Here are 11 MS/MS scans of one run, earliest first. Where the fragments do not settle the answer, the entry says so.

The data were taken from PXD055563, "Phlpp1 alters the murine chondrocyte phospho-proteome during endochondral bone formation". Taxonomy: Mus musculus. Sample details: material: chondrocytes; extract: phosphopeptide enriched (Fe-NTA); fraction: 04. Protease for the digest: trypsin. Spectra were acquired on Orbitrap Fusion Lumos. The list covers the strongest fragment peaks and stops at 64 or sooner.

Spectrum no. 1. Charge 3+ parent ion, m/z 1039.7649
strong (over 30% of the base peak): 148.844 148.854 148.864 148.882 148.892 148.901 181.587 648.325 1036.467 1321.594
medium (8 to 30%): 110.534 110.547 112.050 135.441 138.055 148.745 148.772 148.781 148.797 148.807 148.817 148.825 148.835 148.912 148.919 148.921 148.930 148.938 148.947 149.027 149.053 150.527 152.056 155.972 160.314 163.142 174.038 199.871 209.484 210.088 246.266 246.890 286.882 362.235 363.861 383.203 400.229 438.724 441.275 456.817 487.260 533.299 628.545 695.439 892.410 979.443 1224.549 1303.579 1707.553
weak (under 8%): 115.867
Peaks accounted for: b1 (362.235) | y4-NH3 (383.203) | y4 (400.229) | y5 (487.260) | b4 (533.299) | b5 (648.325) | y10 (892.410) | y11 (979.443) | y12 (1036.467) | y14 (1224.549) | y15-H2O (1303.579) | y15 (1321.594)
Peptide: [+304.2071]-GGGGN[+0.9840]S[+79.9663]SSSGSGSGSGSGSPSTGSSGSSSSPGAR
Certainty: probable
Elemental formula: C107[13C]7H187N38[15N]2O60P | Monoisotopic mass: 3116.2724 Da | Bonds covered: 10 of 33 | From protein: Aspartyl/asparaginyl beta-hydroxylase (Asph, Q8BSY0) | Protein's organism: Mus musculus

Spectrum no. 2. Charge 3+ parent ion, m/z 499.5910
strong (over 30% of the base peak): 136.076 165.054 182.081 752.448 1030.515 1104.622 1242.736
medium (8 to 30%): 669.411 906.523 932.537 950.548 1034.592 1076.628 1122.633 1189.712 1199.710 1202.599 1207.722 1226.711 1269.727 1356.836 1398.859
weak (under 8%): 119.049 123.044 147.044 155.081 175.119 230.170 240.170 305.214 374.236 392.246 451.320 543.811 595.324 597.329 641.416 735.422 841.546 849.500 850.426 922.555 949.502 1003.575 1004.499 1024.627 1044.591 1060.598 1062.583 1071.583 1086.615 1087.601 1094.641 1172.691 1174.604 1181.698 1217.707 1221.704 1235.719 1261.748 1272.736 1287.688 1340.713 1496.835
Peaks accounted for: imm. Y (136.076) | y1 (182.081) | intact tag (305.214) | a3 (641.416) | b3 (669.411) | b4-H3PO4 (752.448) | b5-H3PO4 (849.500) | b4 (850.426) | b6-H3PO4 (950.548) | b6-H2O (1030.515) | b8-H3PO4 (1104.622) | a8 (1174.604) | b8 (1202.599) | b9-H3PO4 (1217.707)
Peptide: [+304.2071]-RAHT[+79.9663]PTPGIY
Certainty: secure
Elemental formula: C58[13C]7H103N16[15N]2O20P | Monoisotopic mass: 1495.7509 Da | Bonds covered: 4 of 9 | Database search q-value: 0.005 | From protein: Transformer-2 protein homolog alpha (Tra2a, Q6PFR5) | Protein's organism: Mus musculus | Specificity: one end was not made by the enzyme

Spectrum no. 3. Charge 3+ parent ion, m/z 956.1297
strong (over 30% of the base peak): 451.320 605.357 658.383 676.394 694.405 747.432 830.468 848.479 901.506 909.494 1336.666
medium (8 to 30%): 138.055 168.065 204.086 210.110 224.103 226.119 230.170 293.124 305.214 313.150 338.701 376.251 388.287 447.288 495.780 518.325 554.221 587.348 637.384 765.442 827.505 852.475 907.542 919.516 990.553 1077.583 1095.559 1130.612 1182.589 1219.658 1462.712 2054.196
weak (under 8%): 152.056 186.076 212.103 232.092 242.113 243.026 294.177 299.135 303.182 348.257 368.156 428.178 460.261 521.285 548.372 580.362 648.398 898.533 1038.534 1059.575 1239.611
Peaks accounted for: internal PGS-H2O (224.103) | internal PGS (242.113) | internal PGSG (299.135) | intact tag (305.214) | y4-H2O²⁺ (338.701) | a1 (348.257) | b1 (376.251) | internal PGSGE (428.178) | b2 (447.288) | y1 (451.320) | b3 (518.325) | y2 (580.362) | b4-H2O (587.348) | b4 (605.357) | y3 (637.384) | a5 (648.398) | b5-H2O (658.383) | b5 (676.394) | y4 (694.405) | b6 (747.432) | y5 (765.442) | b7-H2O (830.468) | b7 (848.479) | y6 (852.475) | b8-H2O (901.506) | y7 (909.494) | b8 (919.516) | b9 (990.553) | y8 (1038.534) | b10-H2O (1059.575) | b10 (1077.583) | y9 (1095.559) | b11-H2O (1130.612) | y10 (1182.589) | b12 (1219.658) | y11 (1239.611) | y12 (1336.666) | y14-H3PO4 (1462.712)
Peptide: [+304.2071]-AAASAATAASAASGS[+79.9663]PGSGEGSAGGEK[+304.2071]
Certainty: probable
Other contenders: [+304.2071]-AAASAATAASAAS[+79.9663]GSPGSGEGSAGGEK[+304.2071], outside chance
Elemental formula: C101[13C]14H191N30[15N]4O48P | Monoisotopic mass: 2865.3639 Da | Bonds covered: 23 of 26 | From protein: Transcription intermediary factor 1-beta (Trim28, Q62318) | Protein's organism: Mus musculus | Specificity: one end was not made by the enzyme

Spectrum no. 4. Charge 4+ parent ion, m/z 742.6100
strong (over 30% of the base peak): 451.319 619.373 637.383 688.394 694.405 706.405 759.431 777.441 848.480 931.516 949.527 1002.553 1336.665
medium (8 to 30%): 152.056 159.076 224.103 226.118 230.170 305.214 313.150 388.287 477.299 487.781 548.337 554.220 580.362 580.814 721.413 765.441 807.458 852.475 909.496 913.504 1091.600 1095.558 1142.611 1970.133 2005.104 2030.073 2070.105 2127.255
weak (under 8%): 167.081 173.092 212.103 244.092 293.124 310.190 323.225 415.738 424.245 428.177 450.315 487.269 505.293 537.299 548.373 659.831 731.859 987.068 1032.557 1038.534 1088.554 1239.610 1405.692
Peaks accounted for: internal AS (159.076) | internal AT (173.092) | internal GEG (244.092) | intact tag (305.214) | y3-H2O²⁺ (310.190) | internal PGSGE (428.177) | y1 (451.319) | b2 (477.299) | b3 (548.337) | y2 (580.362) | b4 (619.373) | y3 (637.383) | y12-H2O²⁺ (659.831) | b5-H2O (688.394) | y4 (694.405) | b5 (706.405) | y14-H3PO4²⁺ (731.859) | b6-H2O (759.431) | y5 (765.441) | b6 (777.441) | b7 (848.480) | y6 (852.475) | y7 (909.496) | b8-H2O (931.516) | b8 (949.527) | b9-H2O (1002.553) | y8 (1038.534) | b10 (1091.600) | y9 (1095.558) | y11 (1239.610) | y12 (1336.665) | y13-H3PO4 (1405.692)
Peptide: [+304.2071]-TAAASAATAASAASGS[+79.9663]PGSGEGSAGGEK[+304.2071]
Certainty: uncertain
Other contenders: [+304.2071]-TAAASAATAAS[+79.9663]AASGSPGSGEGSAGGEK[+304.2071], uncertain
From protein: Transcription intermediary factor 1-beta (Trim28, Q62318) | Protein's organism: Mus musculus

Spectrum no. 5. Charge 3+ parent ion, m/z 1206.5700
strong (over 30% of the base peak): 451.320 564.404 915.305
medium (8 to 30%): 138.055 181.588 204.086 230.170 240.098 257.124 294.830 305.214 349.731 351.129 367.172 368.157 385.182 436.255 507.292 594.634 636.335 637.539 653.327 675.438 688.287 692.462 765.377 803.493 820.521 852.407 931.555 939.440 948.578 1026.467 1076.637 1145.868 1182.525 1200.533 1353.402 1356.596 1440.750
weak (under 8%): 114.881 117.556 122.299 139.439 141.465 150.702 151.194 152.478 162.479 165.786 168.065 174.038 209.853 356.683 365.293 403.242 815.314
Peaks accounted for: internal QQ (257.124) | intact tag (305.214) | internal QQQ (385.182) | b1 (436.255) | y1 (451.320) | b2 (507.292) | y2 (564.404) | b3 (636.335) | y3-NH3 (675.438) | y3 (692.462) | b4 (765.377) | y4-NH3 (803.493) | y4 (820.521) | b5 (852.407) | y5-NH3 (931.555) | b6 (939.440) | y5 (948.578) | b7 (1026.467) | y6 (1076.637) | b9-H2O (1182.525) | b9 (1200.533) | b11-H2O (1356.596)
Peptide: [+304.2071]-MAEESSSSSSSSS[+79.9663]PTAATSQQQQQQQLK[+304.2071] selected as M+1
Certainty: uncertain
Other contenders: [+304.2071]-MAEESSSSSSS[+79.9663]SSPTAATSQQQQQQQLK[+304.2071] selected as M+1, outside chance; [+304.2071]-MAEESSSSSS[+79.9663]SSSPTAATSQQQQQQQLK[+304.2071] selected as M+1, outside chance; [+304.2071]-MAEESSSSSSSSSPTAATS[+79.9663]QQQQQQQLK[+304.2071] selected as M+1, outside chance

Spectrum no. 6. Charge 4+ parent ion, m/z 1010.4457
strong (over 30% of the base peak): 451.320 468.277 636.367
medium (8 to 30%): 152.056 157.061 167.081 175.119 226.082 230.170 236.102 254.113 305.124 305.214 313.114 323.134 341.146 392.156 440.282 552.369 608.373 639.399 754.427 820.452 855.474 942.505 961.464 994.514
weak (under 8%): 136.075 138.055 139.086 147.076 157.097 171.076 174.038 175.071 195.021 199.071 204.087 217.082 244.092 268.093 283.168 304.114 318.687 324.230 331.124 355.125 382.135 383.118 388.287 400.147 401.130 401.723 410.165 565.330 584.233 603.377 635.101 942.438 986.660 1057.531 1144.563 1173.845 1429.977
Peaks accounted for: imm. Y (136.075) | internal SS-CO (147.076) | internal SS-H2O (157.061) | internal SS (175.071) | internal SE-H2O (199.071) | internal SE (217.082) | internal SES (304.114) | intact tag (305.214) | a1 (440.282) | y1 (451.320) | b1 (468.277) | y2 (552.369) | b2 (565.330) | a3 (608.373) | b3 (636.367) | y3 (639.399) | y4 (754.427) | b5 (820.452) | y5 (855.474) | y6 (942.505) | b7 (994.514) | y7 (1057.531) | y8 (1144.563)
Peptide: [+304.2071]-YPAPSSSS[+79.9663]SSSSSSSSSSPSSVNYSESN[+0.9840]STDSTK[+304.2071]
Certainty: probable
Elemental formula: C148[13C]14H255N38[15N]4O75P | Monoisotopic mass: 4037.7520 Da | Bonds covered: 13 of 33 | From protein: Ran-binding protein 10 (Ranbp10, Q6VN19) | Protein's organism: Mus musculus

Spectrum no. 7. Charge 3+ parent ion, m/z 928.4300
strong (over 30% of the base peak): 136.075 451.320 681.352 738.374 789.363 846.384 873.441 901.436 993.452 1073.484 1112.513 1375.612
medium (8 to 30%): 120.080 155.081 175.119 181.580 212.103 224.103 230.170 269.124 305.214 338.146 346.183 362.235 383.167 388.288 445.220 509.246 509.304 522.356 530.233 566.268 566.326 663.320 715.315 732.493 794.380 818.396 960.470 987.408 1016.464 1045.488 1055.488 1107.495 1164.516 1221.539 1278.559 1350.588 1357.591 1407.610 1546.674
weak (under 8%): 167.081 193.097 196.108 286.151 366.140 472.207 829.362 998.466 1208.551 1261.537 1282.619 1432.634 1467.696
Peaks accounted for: imm. F (120.080) | y1 (175.119) | intact tag (305.214) | y4-NH3 (445.220) | b1 (472.207) | y8 (794.380) | b7-H3PO4 (818.396) | b9-H3PO4 (960.470) | b8 (987.408) | y10 (998.466) | y11 (1055.488) | y12 (1112.513) | y14 (1282.619) | y17 (1467.696)
Peptide: [+304.2071]-S[+79.9663]EGSGGGAAAGGAAGGGLGGGFASSSMGVR selected as M+2
Certainty: favoured
Other contenders: [+304.2071]-SEGS[+79.9663]GGGAAAGGAAGGGLGGGFASSSMGVR selected as M+2, outside chance
From protein: BMP-2-inducible protein kinase (Bmp2k, Q91Z96) | Protein's organism: Mus musculus

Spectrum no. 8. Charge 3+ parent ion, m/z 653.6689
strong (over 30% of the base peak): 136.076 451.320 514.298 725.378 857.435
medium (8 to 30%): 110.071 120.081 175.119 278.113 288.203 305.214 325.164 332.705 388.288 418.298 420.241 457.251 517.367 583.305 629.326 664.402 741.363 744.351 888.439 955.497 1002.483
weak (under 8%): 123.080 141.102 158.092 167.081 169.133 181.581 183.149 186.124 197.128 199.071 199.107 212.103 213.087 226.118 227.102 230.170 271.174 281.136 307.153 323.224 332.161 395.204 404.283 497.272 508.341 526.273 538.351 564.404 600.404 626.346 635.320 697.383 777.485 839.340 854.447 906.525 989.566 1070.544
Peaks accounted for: y1-NH3 (158.092) | y1 (175.119) | intact tag (305.214) | b1 (418.298) | y4 (457.251) | b2 (517.367) | y5-H3PO4 (526.273) | b3-CH4SO (600.404) | b3 (664.402) | y7-H3PO4 (741.363) | b4 (777.485) | y7 (839.340) | y8-H3PO4 (854.447) | b5 (906.525) | y9-H3PO4 (955.497) | b6-H2O (989.566)
Peptide: [+304.2071]-LVM[+15.9949]LETLSQS[+79.9663]PQGR
Certainty: secure
Elemental formula: C74[13C]7H141N20[15N]2O29PS | Monoisotopic mass: 1957.9869 Da | Bonds covered: 8 of 13 | From protein: Poly(rC)-binding protein 1 (Pcbp1, P60335) | Protein's organism: Mus musculus | Specificity: one end was not made by the enzyme

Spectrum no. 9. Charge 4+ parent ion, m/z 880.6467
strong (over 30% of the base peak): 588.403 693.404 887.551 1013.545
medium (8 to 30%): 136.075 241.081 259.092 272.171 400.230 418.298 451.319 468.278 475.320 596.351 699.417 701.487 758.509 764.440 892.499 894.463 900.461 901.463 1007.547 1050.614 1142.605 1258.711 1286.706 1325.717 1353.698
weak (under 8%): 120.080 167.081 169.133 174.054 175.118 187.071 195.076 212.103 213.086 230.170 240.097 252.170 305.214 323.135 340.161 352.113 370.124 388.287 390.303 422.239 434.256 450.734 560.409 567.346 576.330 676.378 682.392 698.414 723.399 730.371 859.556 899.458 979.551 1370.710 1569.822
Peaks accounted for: imm. Y (136.075) | y1 (175.118) | internal GE (187.071) | internal EE-H2O (241.081) | internal EE (259.092) | y2 (272.171) | intact tag (305.214) | a1 (390.303) | y3 (400.230) | b1 (418.298) | internal PPVQ (422.239) | b2 (475.320) | a3 (560.409) | b3 (588.403) | y5 (596.351) | y6-NH3 (676.378) | y6 (693.404) | b4 (701.487) | b5 (758.509) | y7 (764.440) | a6 (859.556) | b6 (887.551) | y8 (892.499) | b7 (1050.614)
Peptide: [+304.2071]-IGLLGEYGGDS[+79.9663]DYEEEEEEEQAPPVQPR
Certainty: uncertain
Other contenders: [+304.2071]-IGLLGEYGGDSDY[+79.9663]EEEEEEEQAPPVQPR, uncertain
From protein: RNA binding motif protein 6 (Rbm6, S4R1W5) | Protein's organism: Mus musculus

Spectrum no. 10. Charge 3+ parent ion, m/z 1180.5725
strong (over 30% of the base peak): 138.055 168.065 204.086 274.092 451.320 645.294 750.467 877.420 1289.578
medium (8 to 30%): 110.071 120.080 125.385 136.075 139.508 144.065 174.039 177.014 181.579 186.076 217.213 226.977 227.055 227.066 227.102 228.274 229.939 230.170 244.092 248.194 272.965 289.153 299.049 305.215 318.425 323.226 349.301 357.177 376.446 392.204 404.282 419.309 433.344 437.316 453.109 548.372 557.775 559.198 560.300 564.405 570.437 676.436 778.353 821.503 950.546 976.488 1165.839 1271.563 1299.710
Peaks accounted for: imm. Y (136.075) | intact tag (305.215) | internal QDL (357.177) | y1 (451.320) | y2 (564.405) | y4 (750.467) | b4 (778.353) | y5 (821.503) | b5 (877.420) | y6 (950.546) | b6 (976.488) | b9-H3PO4 (1289.578)
Peptide: [+304.2071]-ENDDVVS[+79.9663]EDLVQQDVQDLYEAGELK[+304.2071] selected as M+1
Certainty: probable
Elemental formula: C136[13C]14H239N32[15N]4O59P | Monoisotopic mass: 3537.6897 Da | Bonds covered: 8 of 24 | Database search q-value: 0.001

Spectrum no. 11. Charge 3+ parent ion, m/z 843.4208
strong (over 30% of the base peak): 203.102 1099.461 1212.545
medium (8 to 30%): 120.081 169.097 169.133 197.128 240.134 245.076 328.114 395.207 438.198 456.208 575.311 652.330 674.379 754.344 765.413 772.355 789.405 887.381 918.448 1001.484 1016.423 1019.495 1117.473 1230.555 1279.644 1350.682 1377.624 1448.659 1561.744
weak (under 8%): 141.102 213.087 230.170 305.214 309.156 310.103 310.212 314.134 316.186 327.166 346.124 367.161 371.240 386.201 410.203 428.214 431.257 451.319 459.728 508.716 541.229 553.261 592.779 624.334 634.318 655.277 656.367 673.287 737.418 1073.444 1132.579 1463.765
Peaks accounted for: imm. F (120.081) | internal PA-CO (141.102) | internal PA (169.097) | internal PV-CO (169.133) | internal PV (197.128) | y2 (203.102) | internal PAA (240.134) | internal DE (245.076) | intact tag (305.214) | internal PVI (310.212) | internal SEP (314.134) | y3 (316.186) | internal PAAS (327.166) | internal DET-H2O (328.114) | internal DET (346.124) | b2-H3PO4 (431.257) | internal PAASE (456.208) | internal PAASEP (553.261) | b4-H3PO4 (575.311) | b4-H2O (655.277) | b4 (673.287) | b5-H3PO4 (674.379) | b5-H2O (754.344) | b5 (772.355) | b6-H3PO4 (789.405) | b6 (887.381) | b7-H3PO4 (918.448) | b7 (1016.423) | b8-H3PO4 (1019.495) | b8-H2O (1099.461) | b8 (1117.473) | b9-H3PO4 (1132.579) | b9-H2O (1212.545) | b9 (1230.555) | b10-H3PO4 (1279.644) | b11-H3PO4 (1350.682) | b10 (1377.624) | b11 (1448.659) | b12-H3PO4 (1463.765) | b12 (1561.744)
Peptide: [+304.2071]-GS[+79.9663]GSVDETLFALPAASEPVIPS
Certainty: probable
Elemental formula: C103[13C]7H176N23[15N]2O40P | Monoisotopic mass: 2527.2420 Da | Bonds covered: 11 of 21 | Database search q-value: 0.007 | From protein: Reticulon-4 (Rtn4, Q99P72) | Protein's organism: Mus musculus | Specificity: one end was not made by the enzyme